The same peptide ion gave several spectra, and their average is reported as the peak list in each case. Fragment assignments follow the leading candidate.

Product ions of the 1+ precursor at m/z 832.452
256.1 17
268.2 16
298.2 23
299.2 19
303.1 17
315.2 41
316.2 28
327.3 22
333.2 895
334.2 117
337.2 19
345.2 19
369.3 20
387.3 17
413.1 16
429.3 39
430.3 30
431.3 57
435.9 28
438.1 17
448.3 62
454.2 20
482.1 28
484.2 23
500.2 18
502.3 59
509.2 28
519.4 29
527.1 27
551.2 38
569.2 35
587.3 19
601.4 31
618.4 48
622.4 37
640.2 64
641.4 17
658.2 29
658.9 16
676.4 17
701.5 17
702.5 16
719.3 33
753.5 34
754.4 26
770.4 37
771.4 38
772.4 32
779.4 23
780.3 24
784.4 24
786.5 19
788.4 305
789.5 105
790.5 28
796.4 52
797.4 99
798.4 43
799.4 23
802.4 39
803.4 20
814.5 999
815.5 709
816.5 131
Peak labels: 333.2 (y3); 814.5 (precursor-18)
Possible peptides:
1) LTVADSAR: 0.99
PTMs: none; Molecular formula: C34H61N11O13; Theoretical neutral mass: 831.4450 Da; Share of listed intensity explained: 38%

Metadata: The sample was prepared from Escherichia coli. Precursors were fragmented using CID. The fragment scans are low resolution (about ±0.5 m/z).